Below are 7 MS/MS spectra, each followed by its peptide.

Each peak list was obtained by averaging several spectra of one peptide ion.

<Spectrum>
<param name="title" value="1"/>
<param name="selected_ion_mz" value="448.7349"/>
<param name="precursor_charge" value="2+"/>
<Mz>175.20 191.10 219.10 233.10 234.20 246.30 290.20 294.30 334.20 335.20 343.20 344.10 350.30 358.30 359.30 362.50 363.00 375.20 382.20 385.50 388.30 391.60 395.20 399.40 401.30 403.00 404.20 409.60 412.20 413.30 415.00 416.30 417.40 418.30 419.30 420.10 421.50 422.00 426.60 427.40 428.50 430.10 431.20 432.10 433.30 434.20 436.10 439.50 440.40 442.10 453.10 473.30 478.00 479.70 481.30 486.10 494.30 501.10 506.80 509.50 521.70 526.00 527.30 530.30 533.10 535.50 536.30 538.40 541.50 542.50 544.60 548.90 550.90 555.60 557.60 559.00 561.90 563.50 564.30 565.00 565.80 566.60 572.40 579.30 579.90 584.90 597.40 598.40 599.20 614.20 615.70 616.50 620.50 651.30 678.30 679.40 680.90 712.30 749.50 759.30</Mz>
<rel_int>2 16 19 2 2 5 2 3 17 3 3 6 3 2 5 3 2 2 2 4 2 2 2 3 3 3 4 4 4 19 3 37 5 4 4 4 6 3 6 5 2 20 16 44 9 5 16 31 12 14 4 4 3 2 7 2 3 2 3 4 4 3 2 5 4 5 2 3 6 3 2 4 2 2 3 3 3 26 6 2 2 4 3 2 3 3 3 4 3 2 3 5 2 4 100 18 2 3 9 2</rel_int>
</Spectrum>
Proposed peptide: FADFGLAR
Confidence in the match: 99%
Other contenders: none found
Residues the ladder does not order: none
Matched peaks: 175.20 [y(1)] | 191.10 [a(2)] | 219.10 [b(2)] | 246.30 [y(2)] | 334.20 [b(3)] | 359.30 [y(3)] | 416.30 [y(4)] | 417.40 [y(4) M+1] | 439.50 [parent-H2O++] | 481.30 [b(4)] | 563.50 [y(5)] | 651.30 [b(6)] | 678.30 [y(6)] | 679.40 [y(6) M+1] | 749.50 [y(7)]

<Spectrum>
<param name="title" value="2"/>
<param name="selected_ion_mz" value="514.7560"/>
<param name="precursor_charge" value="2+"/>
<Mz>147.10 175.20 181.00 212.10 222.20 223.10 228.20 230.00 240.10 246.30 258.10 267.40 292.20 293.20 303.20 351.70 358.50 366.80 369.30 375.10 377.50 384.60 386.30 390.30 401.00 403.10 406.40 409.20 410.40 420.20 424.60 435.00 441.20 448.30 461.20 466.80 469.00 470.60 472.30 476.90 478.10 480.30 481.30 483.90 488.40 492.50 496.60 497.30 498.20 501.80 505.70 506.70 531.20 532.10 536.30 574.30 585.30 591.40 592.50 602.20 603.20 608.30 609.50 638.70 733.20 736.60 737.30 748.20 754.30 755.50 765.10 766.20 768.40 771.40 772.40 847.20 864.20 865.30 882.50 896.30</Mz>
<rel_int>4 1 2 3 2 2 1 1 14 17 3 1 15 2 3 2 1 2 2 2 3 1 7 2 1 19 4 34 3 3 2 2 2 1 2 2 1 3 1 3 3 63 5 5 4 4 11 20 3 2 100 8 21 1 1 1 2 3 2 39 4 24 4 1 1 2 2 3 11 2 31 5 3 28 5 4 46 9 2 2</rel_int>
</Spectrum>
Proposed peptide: EQYQAYVK
Confidence in the match: 99%
Other contenders: none found
Residues the ladder does not order: E1-Q2
Matched peaks: 147.10 [y(1)] | 240.10 [b(2)-H2O] | 246.30 [y(2)] | 258.10 [b(2)] | 386.30 [y(6)++] | 403.10 [b(3)-H2O] | 409.20 [y(3)] | 410.40 [y(3) M+1] | 480.30 [y(4)] | 481.30 [y(4) M+1] | 505.70 [parent-H2O++] | 531.20 [b(4)-H2O] | 532.10 [b(4)-H2O M+1] | 591.40 [y(5)-NH3] | 602.20 [b(5)-H2O] | 608.30 [y(5)] | 754.30 [y(6)-NH3] | 771.40 [y(6)] | 772.40 [y(6) M+1]

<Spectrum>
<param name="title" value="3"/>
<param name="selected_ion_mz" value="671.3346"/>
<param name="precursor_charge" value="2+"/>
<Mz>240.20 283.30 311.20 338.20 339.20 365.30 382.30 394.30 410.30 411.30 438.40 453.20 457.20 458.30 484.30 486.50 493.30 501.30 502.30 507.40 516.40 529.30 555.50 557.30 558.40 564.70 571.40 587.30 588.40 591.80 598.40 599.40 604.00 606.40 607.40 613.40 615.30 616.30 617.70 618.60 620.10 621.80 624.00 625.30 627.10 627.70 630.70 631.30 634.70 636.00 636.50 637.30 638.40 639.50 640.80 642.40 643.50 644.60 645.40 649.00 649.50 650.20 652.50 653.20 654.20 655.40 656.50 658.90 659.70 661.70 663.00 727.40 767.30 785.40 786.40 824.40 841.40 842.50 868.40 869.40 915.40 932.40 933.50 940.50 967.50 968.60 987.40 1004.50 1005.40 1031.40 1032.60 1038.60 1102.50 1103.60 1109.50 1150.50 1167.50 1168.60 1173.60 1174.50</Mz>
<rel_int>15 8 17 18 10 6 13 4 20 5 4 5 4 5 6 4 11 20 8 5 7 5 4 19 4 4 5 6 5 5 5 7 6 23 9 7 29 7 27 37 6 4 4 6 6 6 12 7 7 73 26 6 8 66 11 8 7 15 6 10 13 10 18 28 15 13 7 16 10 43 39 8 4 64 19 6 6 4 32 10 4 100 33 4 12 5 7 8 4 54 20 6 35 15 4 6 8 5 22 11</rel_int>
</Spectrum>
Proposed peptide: APAAVM[Oxidation]LGNYYR
Confidence in the match: 99%
Other contenders: none found
Residues the ladder does not order: L7-G8
Matched peaks: 240.20 [b(3)] | 311.20 [b(4)] | 338.20 [y(2)] | 382.30 [a(5)] | 410.30 [b(5)] | 411.30 [b(5) M+1] | 484.30 [y(3)-NH3] | 501.30 [y(3)] | 502.30 [y(3) M+1] | 529.30 [a(6)] | 557.30 [b(6)] | 558.40 [b(6) M+1] | 587.30 [y(10)++] | 615.30 [y(4)] | 616.30 [y(4) M+1] | 636.00 [y(11)++] | 642.40 [a(7)] | 727.40 [b(8)] | 785.40 [y(6)] | 786.40 [y(6) M+1] | 824.40 [b(9)-NH3] | 841.40 [b(9)] | 842.50 [b(9) M+1] | 915.40 [y(7)-NH3] | 932.40 [y(7)] | 933.50 [y(7) M+1] | 987.40 [b(10)-NH3] | 1004.50 [b(10)] | 1005.40 [b(10) M+1] | 1031.40 [y(8)] | 1032.60 [y(8) M+1] | 1102.50 [y(9)] | 1103.60 [y(9) M+1] | 1150.50 [b(11)-NH3] | 1167.50 [b(11)] | 1168.60 [b(11) M+1] | 1173.60 [y(10)] | 1174.50 [y(10) M+1]

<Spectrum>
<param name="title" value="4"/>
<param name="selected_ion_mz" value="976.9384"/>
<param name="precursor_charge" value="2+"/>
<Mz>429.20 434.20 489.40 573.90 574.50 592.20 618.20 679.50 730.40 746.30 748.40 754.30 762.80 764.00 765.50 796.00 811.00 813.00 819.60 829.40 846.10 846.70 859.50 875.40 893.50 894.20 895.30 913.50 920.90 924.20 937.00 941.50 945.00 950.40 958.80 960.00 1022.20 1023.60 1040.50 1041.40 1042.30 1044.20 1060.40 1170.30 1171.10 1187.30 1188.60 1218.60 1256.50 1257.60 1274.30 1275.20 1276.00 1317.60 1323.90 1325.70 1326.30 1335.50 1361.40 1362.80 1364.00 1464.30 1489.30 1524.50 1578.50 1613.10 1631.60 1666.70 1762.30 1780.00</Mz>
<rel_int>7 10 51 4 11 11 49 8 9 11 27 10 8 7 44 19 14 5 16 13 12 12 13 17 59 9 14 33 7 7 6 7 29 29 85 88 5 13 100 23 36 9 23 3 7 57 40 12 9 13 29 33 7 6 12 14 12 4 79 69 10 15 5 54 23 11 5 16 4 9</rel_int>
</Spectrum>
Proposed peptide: EDALYSSFFQM[Oxidation]ENSLR
Confidence in the match: 99%
Other contenders: none found
Residues the ladder does not order: E1-A3, S14-R16
Matched peaks: 429.20 [b(4)] | 489.40 [y(4)] | 592.20 [b(5)] | 618.20 [y(5)] | 748.40 [b(7)-H2O or y(6)-NH3] | 762.80 [y(12)++] | 765.50 [y(6)] | 819.60 [y(13)++] | 875.40 [y(7)-H2O] | 893.50 [y(7)] | 895.30 [b(8)-H2O] | 913.50 [b(8)] | 1040.50 [y(8)] | 1041.40 [y(8) M+1] | 1042.30 [b(9)-H2O] | 1060.40 [b(9)] | 1187.30 [y(9)] | 1188.60 [b(10)] | 1256.50 [y(10)-H2O] | 1274.30 [y(10)] | 1317.60 [b(11)-H2O] | 1335.50 [b(11)] | 1361.40 [y(11)] | 1464.30 [b(12)] | 1524.50 [y(12)] | 1578.50 [b(13)]

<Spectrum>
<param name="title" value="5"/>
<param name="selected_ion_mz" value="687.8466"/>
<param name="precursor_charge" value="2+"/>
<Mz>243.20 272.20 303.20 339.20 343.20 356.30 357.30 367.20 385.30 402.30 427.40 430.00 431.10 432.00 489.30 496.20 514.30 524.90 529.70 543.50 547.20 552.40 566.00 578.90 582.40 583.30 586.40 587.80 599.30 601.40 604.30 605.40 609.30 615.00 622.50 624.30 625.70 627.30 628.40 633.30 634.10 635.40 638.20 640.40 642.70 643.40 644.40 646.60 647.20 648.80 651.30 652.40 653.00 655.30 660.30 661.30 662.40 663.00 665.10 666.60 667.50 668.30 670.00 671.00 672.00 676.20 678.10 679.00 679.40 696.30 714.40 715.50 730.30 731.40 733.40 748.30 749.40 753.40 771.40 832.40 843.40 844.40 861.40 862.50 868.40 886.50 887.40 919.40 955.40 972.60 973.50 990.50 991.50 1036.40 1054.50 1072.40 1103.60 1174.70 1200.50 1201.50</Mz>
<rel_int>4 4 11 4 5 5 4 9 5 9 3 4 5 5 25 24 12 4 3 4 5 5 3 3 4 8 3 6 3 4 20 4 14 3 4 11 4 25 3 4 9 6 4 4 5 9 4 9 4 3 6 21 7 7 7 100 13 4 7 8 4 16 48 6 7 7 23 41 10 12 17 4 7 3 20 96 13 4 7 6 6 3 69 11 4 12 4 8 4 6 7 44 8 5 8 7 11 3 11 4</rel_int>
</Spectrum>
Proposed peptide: EAALELSGDSVQR
Confidence in the match: 99%
Other contenders: none found
Residues the ladder does not order: E1-A2
Matched peaks: 272.20 [b(3)] | 303.20 [y(2)] | 367.20 [b(4)-H2O] | 402.30 [y(3)] | 489.30 [y(4)] | 496.20 [b(5)-H2O] | 514.30 [b(5)] | 599.30 [a(6)] | 604.30 [y(5)] | 605.40 [y(5) M+1] | 609.30 [b(6)-H2O] | 627.30 [b(6)] | 628.40 [b(6) M+1] | 643.40 [y(6)-H2O] | 661.30 [y(6)] | 662.40 [y(6) M+1] | 679.00 [parent-H2O++] | 696.30 [b(7)-H2O] | 714.40 [b(7)] | 715.50 [b(7) M+1] | 730.30 [y(7)-H2O] | 748.30 [y(7)] | 749.40 [y(7) M+1] | 753.40 [b(8)-H2O] | 771.40 [b(8)] | 843.40 [y(8)-H2O] | 861.40 [y(8)] | 862.50 [y(8) M+1] | 868.40 [b(9)-H2O] | 886.50 [b(9)] | 887.40 [b(9) M+1] | 955.40 [b(10)-H2O] | 990.50 [y(9)] | 991.50 [y(9) M+1] | 1054.50 [b(11)-H2O] | 1103.60 [y(10)] | 1174.70 [y(11)] | 1200.50 [b(12)] | 1201.50 [b(12) M+1]

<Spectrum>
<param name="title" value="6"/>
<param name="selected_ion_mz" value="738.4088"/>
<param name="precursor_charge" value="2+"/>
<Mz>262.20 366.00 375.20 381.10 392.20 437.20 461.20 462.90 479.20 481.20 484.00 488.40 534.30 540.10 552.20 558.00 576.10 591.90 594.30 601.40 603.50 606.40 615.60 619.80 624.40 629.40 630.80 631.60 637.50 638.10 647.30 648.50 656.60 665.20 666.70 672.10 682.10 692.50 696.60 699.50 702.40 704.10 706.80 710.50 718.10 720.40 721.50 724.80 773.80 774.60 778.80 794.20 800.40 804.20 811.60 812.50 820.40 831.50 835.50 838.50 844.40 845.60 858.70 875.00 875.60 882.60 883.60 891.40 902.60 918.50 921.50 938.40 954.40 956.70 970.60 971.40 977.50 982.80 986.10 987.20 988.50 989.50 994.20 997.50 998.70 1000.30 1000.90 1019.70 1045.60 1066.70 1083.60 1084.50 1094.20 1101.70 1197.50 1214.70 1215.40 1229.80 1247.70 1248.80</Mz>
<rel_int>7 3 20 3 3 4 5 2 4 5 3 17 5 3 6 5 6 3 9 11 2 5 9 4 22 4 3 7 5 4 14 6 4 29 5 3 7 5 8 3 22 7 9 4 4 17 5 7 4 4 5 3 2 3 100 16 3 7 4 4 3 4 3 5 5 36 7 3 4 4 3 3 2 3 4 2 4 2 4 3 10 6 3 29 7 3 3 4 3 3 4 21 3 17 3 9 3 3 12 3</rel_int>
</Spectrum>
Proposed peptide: IDYSDAPILLLSR
Confidence in the match: 99%
Other contenders: none found
Residues the ladder does not order: I1-D2, P7-I8, S12-R13
Matched peaks: 262.20 [y(2)] | 375.20 [y(3)] | 392.20 [b(3)] | 461.20 [b(4)-H2O] | 479.20 [b(4)] | 488.40 [y(4)] | 594.30 [b(5)] | 601.40 [y(5)] | 615.60 [y(11)-H2O++] | 624.40 [y(11)++] | 647.30 [b(6)-H2O] | 665.20 [b(6)] | 811.60 [y(7)] | 812.50 [y(7) M+1] | 882.60 [y(8)] | 883.60 [y(8) M+1] | 988.50 [b(9)] | 989.50 [b(9) M+1] | 997.50 [y(9)] | 1066.70 [y(10)-H2O] | 1083.60 [b(10)-H2O] | 1084.50 [y(10)] | 1101.70 [b(10)] | 1214.70 [b(11)] | 1247.70 [y(11)] | 1248.80 [y(11) M+1]

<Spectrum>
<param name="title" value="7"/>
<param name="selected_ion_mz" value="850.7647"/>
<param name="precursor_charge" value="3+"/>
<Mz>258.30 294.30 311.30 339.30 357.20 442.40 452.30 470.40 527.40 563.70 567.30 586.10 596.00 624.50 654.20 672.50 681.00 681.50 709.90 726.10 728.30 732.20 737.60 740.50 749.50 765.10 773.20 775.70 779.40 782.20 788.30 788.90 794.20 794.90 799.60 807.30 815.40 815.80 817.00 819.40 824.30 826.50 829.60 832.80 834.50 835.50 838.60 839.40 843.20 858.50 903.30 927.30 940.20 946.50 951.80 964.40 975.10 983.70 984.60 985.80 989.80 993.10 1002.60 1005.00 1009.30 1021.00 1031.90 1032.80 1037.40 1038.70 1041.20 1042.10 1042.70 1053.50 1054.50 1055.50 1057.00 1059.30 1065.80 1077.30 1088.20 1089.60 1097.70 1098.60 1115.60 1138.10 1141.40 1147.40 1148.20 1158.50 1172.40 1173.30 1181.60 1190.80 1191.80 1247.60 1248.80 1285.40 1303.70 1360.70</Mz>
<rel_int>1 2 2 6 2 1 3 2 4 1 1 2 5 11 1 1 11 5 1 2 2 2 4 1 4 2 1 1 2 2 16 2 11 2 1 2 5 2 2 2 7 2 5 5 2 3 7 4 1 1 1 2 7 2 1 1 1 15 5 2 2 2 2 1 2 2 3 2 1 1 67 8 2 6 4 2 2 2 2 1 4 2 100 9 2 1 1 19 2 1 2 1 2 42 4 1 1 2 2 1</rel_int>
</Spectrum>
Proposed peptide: GLSVIDSYEILLGHPLDEAAYM[Oxidation]K
Confidence in the match: 99%
Other contenders: none found
Residues the ladder does not order: G1-S3, G13-H14, P15-K23
Matched peaks: 339.30 [b(4)-H2O] | 470.40 [b(5)] | 527.40 [y(9)++] | 624.50 [y(11)++] | 681.00 [y(12)++ or b(13)++] | 737.60 [y(13)++] | 749.50 [b(14)++] | 788.30 [y(21)-H2O+++] | 794.20 [y(14)++] | 835.50 [b(8)] | 940.20 [y(16)++] | 983.70 [y(17)++] | 1041.20 [y(18)++] | 1053.50 [y(9)] | 1054.50 [y(9) M+1] | 1097.70 [y(19)++] | 1147.40 [y(20)++] | 1303.70 [b(12)]

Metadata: The sample was obtained from Schizosaccharomyces pombe. Acquired with CID fragmentation. Fragment tolerance: 0.5 m/z.